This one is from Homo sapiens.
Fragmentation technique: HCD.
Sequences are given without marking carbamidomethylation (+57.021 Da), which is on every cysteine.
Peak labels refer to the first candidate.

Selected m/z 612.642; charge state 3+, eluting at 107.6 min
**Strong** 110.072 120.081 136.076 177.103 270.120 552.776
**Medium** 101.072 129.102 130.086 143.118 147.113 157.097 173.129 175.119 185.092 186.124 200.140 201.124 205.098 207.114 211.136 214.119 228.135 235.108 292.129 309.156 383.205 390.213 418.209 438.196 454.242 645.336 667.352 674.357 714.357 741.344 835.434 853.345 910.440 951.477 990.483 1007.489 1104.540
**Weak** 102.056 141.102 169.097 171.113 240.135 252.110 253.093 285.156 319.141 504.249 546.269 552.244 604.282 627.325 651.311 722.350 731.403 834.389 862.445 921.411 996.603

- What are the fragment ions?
  270.120 -> y2 +HN, 383.205 -> y3 +I, 454.242 -> y4 +A, 667.352 -> y6 +NV, 910.440 -> y8 +NE, 1007.489 -> y9 +P, 504.249 -> y9^2, 1104.540 -> y10 +P, 552.776 -> y10^2, 205.098 -> b2 +GF, 319.141 -> b4 +GG, 418.209 -> b5 +V, 546.269 -> b6 +Q, 645.336 -> b7 +V, 252.110 -> y2-H2O, 253.093 -> y2-NH3, 627.325 -> b7-H2O, 714.357 -> b8-H2O, 177.103 -> a2, 390.213 -> a5, 129.102 -> internal-GV-CO, 143.118 -> internal-VA-CO, 157.097 -> internal-GV, 171.113 -> internal-VA, 185.092 -> internal-SP, 186.124 -> internal-NV-CO, 200.140 -> internal-VQ-CO, 214.119 -> internal-NV, 228.135 -> internal-VQ, 285.156 -> internal-GVQ, 309.156 -> internal-PPN, 438.196 -> internal-PPNE, 552.244 -> internal-PPNEN, 651.311 -> internal-PPNENV, 101.072 -> imm Q, 102.056 -> imm E, 110.072 -> imm H, 120.081 -> imm F

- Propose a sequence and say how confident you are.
  GFGGVQVSPPNENVAIHN
Assignment confidence: firm, 99%

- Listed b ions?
  b2, b4, b5, b6 and b7.

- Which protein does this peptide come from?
  Alpha-amylase 1A (AMY1A, P0DUB6), residues 51 to 68; number of other genes with the same peptide: 3.